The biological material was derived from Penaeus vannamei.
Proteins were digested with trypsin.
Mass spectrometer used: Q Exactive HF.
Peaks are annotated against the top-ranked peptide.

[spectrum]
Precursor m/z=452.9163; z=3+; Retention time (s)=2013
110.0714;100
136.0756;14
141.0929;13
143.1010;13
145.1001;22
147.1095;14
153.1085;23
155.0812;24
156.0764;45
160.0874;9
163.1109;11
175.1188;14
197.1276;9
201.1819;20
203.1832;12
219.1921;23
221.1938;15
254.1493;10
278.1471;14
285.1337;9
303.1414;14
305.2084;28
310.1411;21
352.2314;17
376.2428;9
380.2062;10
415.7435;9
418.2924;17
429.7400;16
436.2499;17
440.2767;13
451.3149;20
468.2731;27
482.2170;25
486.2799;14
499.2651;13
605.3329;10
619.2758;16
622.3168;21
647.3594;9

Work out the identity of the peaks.
y1 +H 156.0764 | y2 +F 303.1414 | y4 +PV 499.2651 | b1 +[+304.2054]-Y 468.2731 | b2 +H 605.3329 | b4 2+ +PG 380.2062 | b5 2+ +V 429.7400 | y2-H2O 285.1337 | a1 440.2767 | int PGV 254.1493 | imm. H 110.0714 | imm. Y 136.0756 | intact tag 305.2084

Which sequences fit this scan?
[+304.2054]-YHPGVPVFH (secure)

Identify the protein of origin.
Cysteine and histidine-rich domain-containing protein 1 (C7M84_023273, A0A3R7QYL6), residues 174 to 182.

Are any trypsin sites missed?
Count: 0.

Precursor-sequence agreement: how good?
m/z calculated: 452.9170. Resulting error: -1.6 ppm.

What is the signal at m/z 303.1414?
The peak at m/z 303.1414 comes from y2, that is, the last 2 residues (FH), charge 1+.